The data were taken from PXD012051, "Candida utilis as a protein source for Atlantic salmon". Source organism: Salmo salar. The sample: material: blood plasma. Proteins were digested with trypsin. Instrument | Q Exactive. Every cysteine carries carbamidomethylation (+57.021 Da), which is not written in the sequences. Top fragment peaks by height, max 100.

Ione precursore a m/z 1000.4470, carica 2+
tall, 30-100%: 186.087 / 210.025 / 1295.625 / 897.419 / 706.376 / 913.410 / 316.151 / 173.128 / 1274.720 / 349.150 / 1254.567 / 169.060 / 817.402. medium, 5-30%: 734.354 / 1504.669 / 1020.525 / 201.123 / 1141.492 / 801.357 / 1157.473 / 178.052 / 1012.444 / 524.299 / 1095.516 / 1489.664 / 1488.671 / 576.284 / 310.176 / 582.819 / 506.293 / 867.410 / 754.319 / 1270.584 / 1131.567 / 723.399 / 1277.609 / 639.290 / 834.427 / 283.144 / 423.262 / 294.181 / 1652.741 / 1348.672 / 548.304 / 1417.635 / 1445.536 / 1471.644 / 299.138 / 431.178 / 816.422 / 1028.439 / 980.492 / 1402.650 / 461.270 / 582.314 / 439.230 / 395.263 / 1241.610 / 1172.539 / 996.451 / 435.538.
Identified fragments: none
Best match: not identified
Observed mass: 1998.879 Da